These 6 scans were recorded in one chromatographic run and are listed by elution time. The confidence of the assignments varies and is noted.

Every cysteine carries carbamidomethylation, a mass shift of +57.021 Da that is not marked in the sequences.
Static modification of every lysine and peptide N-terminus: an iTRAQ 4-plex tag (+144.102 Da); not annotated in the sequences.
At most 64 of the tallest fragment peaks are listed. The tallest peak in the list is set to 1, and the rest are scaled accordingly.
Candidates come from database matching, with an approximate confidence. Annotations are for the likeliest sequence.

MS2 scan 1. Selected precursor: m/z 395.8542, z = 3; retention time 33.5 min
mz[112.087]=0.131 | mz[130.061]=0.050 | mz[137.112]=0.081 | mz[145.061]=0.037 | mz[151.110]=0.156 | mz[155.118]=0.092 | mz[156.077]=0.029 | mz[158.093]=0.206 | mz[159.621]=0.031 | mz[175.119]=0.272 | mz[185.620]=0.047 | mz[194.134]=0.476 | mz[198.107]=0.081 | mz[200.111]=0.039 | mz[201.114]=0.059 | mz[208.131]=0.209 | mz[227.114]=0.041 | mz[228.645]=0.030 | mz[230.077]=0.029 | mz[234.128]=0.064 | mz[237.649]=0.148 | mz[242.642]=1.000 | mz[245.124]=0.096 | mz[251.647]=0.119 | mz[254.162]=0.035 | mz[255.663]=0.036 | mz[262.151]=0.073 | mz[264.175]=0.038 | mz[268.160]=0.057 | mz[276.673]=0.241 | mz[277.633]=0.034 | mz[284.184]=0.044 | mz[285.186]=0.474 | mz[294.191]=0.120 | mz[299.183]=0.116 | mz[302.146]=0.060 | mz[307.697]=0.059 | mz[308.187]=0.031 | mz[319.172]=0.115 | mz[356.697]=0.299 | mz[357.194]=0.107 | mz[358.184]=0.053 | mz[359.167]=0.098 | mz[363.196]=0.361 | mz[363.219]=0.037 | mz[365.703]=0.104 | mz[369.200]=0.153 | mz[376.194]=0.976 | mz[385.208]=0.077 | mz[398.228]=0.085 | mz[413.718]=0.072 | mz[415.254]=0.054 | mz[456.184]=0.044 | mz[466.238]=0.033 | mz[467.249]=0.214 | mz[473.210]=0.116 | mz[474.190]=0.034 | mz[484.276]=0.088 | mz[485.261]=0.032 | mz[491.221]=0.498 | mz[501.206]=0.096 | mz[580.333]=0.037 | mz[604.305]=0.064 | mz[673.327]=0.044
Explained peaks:
175.12 y(1)
262.15 y(2)
319.17 y(3)
376.19 y(4)
491.22 y(5)
604.31 y(6)
151.11 b(1)²⁺
415.25 b(2)
208.13 b(2)²⁺
158.09 y(1)-NH3
245.12 y(2)-NH3
302.15 y(3)-NH3
358.18 y(4)-H2O
359.17 y(4)-NH3
473.21 y(5)-H2O
474.19 y(5)-NH3
673.33 y(7)-H3PO4
398.23 b(2)-NH3
484.28 b(3)-H3PO4
242.64 b(3)-H3PO4²⁺
299.18 b(4)-H3PO4²⁺
356.70 b(5)-H3PO4²⁺
385.21 b(6)-H3PO4²⁺
413.72 b(7)-H3PO4²⁺
363.20 precursor-H3PO4³⁺
145.06 int. GS
230.08 int. DGG
112.09 imm. R-NH3
Suggested sequence: RNS[+79.9663]LDGGSR
Reliability: 99%
Monoisotopic mass: 1184.5421 Da
Species: Mus musculus
Precursor neutral mass: 1184.541 Da

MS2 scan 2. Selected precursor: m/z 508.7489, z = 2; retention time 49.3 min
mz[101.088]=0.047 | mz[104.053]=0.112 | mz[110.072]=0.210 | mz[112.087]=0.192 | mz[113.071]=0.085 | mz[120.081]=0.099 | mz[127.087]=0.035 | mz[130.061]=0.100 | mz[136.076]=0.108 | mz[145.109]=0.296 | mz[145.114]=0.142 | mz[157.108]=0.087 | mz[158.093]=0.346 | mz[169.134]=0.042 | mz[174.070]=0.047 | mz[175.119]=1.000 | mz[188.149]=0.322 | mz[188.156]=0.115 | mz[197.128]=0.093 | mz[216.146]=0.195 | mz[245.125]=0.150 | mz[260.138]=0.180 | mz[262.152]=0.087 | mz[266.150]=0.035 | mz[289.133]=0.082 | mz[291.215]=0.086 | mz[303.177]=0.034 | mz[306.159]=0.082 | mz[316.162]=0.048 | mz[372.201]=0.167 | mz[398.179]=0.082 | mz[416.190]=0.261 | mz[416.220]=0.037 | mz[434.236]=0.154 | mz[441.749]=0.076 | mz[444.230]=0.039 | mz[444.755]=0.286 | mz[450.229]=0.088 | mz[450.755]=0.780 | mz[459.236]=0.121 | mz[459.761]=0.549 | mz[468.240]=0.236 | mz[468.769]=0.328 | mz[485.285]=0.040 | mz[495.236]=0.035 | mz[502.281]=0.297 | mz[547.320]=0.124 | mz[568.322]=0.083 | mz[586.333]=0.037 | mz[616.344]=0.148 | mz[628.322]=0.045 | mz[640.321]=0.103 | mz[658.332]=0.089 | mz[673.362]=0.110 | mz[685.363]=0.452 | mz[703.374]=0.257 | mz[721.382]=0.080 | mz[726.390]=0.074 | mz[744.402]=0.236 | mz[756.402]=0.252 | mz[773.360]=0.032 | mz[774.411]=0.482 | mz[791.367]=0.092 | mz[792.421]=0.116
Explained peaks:
175.12 y(1)
262.15 y(2)
434.24 y(4)
547.32 y(5)
216.15 b(1)
303.18 b(2)
157.11 y(1)-H2O
158.09 y(1)-NH3
245.13 y(2)-NH3
316.16 y(3)-NH3
616.34 y(6)-H3PO4
703.37 y(7)-H3PO4
372.20 b(3)-H3PO4
485.29 b(4)-H3PO4
586.33 b(5)-H3PO4
744.40 b(7)-H3PO4
188.15 a(1)
459.76 precursor-H3PO4²⁺
112.09 imm. R-NH3
145.11 tag ion
Suggested sequence: ASS[+79.9663]LTASR
Reliability: 99%
Monoisotopic mass: 1015.4821 Da
Species: Mus musculus
Precursor neutral mass: 1015.483 Da

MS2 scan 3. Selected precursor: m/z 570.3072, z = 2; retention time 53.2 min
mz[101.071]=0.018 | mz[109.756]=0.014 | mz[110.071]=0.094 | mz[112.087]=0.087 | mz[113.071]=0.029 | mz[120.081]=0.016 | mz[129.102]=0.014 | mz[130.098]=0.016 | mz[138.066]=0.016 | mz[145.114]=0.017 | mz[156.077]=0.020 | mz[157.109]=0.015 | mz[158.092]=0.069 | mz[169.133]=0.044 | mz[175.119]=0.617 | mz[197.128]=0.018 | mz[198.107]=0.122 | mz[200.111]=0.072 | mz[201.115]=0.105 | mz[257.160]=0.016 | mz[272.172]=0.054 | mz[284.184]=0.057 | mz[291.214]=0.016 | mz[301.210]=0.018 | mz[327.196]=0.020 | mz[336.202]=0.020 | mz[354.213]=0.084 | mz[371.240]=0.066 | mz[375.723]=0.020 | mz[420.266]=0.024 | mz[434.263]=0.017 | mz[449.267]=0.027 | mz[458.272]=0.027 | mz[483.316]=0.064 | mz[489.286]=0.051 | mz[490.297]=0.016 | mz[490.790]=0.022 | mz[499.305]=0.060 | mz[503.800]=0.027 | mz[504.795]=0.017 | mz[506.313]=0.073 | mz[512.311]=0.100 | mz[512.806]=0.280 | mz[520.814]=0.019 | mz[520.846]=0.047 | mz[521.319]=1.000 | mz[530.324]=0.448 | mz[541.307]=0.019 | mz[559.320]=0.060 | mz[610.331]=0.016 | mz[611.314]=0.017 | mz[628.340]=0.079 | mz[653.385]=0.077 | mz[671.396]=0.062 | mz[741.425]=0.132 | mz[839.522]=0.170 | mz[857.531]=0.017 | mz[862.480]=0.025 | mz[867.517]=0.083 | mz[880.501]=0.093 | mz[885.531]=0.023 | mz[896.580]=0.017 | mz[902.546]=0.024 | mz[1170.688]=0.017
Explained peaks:
175.12 y(1)
371.24 y(3)
458.27 y(4)
559.32 y(5)
301.21 b(1)
157.11 y(1)-H2O
158.09 y(1)-NH3
257.16 y(2)-NH3
354.21 y(3)-NH3
541.31 y(5)-H2O
628.34 y(6)-H3PO4
741.43 y(7)-H3PO4
483.32 b(3)-H3PO4
671.40 b(5)-H3PO4
336.20 b(5)-H3PO4²⁺
867.52 b(7)-H3PO4
434.26 b(7)-H3PO4²⁺
521.32 precursor-H3PO4²⁺
169.13 int. PV-CO
197.13 int. PV
112.09 imm. R-NH3
Suggested sequence: RLS[+79.9663]TSPVR
Reliability: 95%
Monoisotopic mass: 1138.5982 Da
Species: Mus musculus
Precursor neutral mass: 1138.600 Da

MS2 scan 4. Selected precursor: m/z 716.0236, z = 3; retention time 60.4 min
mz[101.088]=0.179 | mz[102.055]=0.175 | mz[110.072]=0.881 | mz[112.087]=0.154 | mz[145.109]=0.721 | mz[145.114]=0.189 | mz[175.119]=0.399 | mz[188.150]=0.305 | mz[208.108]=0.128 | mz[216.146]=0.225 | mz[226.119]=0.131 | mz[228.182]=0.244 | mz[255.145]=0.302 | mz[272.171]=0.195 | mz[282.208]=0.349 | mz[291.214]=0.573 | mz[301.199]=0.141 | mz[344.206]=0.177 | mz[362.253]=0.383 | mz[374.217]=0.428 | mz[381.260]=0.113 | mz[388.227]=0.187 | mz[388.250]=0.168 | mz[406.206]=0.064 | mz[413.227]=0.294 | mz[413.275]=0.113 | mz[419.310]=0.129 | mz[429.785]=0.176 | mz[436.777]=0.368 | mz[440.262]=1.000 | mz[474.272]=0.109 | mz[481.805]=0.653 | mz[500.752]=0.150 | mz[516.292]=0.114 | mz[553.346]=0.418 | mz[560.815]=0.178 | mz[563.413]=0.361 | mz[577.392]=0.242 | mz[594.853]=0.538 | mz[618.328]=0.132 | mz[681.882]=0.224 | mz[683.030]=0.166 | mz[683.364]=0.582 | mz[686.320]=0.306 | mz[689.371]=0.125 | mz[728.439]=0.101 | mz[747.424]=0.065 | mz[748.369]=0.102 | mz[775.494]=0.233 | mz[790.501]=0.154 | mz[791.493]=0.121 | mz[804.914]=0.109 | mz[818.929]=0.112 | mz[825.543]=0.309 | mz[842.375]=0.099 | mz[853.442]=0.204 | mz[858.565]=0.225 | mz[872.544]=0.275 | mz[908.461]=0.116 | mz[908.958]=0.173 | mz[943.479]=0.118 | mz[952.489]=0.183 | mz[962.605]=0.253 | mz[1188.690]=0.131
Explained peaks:
175.12 y(1)
272.17 y(2)
440.26 y(4)
553.35 y(5)
825.54 y(6)
413.28 y(6)²⁺
962.61 y(7)
481.81 y(7)²⁺
1188.69 y(9)
594.85 y(9)²⁺
681.88 y(11)²⁺
216.15 b(1)
344.21 b(2)
255.15 y(2)-NH3
413.23 b(3)-H3PO4
686.32 b(6)-H3PO4
748.37 b(12)-H3PO4²⁺
804.91 b(13)-H3PO4²⁺
853.44 b(14)-H3PO4²⁺
188.15 a(1)
683.36 precursor-H3PO4³⁺
102.06 imm. E
110.07 imm. H
112.09 imm. R-NH3
145.11 tag ion
Suggested sequence: AQS[+79.9663]GTDSSPEHKIPAPR
Reliability: 85%
Lower-ranked matches: AQSGT[+79.9663]DSSPEHKIPAPR (confidence 10%)
Positional isomers that this scan does not fully resolve.
Monoisotopic mass: 2145.0459 Da
Species: Mus musculus
Precursor neutral mass: 2145.049 Da

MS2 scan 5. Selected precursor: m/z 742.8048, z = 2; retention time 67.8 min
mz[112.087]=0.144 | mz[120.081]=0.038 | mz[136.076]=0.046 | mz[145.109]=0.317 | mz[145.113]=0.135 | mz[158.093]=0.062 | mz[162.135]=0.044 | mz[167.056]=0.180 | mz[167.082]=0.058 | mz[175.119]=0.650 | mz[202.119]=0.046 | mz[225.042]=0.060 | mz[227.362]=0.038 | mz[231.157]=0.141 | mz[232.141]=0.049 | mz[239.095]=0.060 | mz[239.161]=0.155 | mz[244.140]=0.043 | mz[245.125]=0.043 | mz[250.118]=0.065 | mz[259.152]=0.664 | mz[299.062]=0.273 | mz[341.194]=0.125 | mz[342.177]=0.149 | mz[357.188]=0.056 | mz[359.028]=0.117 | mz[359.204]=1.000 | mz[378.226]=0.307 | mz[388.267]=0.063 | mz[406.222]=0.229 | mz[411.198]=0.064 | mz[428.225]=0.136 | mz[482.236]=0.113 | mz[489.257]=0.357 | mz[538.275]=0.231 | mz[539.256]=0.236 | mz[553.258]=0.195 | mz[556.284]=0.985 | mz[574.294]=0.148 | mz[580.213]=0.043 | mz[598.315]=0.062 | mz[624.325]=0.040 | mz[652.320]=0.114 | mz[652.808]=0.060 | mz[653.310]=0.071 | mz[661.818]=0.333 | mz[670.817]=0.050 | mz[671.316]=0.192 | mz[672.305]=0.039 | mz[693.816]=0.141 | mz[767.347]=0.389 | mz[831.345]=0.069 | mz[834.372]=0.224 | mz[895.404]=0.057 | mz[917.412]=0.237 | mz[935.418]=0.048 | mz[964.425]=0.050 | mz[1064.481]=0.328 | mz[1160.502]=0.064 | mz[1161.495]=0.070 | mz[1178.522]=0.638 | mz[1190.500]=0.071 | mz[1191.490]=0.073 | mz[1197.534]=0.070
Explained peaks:
175.12 y(1)
359.20 y(3)
259.15 b(1)
406.22 b(2)
553.26 b(3)
831.35 b(5)
158.09 y(1)-NH3
244.14 y(2)-H2O
245.13 y(2)-NH3
341.19 y(3)-H2O
342.18 y(3)-NH3
428.23 y(4)-H3PO4
556.28 y(5)-H3PO4
671.32 y(6)-H3PO4
834.37 y(7)-H3PO4
489.26 b(3)-CH4SO
652.32 b(4)-CH4SO
767.35 b(5)-CH4SO
895.40 b(6)-CH4SO
231.16 a(1)
378.23 a(2)
693.82 precursor-H3PO4²⁺
112.09 imm. R-NH3
120.08 imm. F
136.08 imm. Y
145.11 tag ion
Suggested sequence: NFM[+15.9949]YDQS[+79.9663]PSR
Reliability: 99%
Monoisotopic mass: 1483.5925 Da
Species: Mus musculus
Precursor neutral mass: 1483.595 Da

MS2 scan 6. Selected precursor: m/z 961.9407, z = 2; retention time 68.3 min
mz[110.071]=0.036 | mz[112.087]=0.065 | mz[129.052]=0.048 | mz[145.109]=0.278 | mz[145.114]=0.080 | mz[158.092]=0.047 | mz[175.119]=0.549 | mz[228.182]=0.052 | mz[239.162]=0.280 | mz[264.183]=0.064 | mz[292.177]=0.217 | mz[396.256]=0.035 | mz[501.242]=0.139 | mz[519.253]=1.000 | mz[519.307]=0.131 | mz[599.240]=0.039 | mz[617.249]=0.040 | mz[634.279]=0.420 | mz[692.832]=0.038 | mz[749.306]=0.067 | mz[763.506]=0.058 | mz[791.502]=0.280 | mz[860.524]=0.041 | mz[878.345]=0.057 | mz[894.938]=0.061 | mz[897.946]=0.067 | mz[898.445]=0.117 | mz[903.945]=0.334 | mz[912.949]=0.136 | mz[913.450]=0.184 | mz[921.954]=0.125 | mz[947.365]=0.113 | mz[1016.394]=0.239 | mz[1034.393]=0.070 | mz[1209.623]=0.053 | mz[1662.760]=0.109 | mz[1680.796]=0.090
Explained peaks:
175.12 y(1)
519.25 y(5)
634.28 y(6)
749.31 y(7)
878.35 y(8)
292.18 b(1)
519.31 b(3)
791.50 b(4)
158.09 y(1)-NH3
501.24 y(5)-H2O
617.25 y(6)-NH3
947.37 y(9)-H3PO4
1034.39 y(10)-H3PO4
860.52 b(5)-H2O
264.18 a(1)
763.51 a(4)
912.95 precursor-H3PO4²⁺
112.09 imm. R-NH3
145.11 tag ion
913.45 precursor-H3PO4²⁺ isotope
Suggested sequence: FLNKSS[+79.9663]EDDGASER
Reliability: 80%
Lower-ranked matches: FLNKS[+79.9663]SEDDGASER (confidence 20%)
Positional isomers that this scan does not fully resolve.
Species: Mus musculus
Precursor neutral mass: 1921.867 Da

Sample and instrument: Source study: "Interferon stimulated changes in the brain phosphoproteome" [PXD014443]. Species: Mus musculus. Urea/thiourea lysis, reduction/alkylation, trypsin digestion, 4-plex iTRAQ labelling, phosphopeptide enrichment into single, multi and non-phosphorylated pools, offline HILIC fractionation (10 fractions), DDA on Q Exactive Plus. Conditions of this sample: material: primary astrocytes; extract: singly phosphorylated peptides; fraction: 2. The peptides result from digestion with trypsin.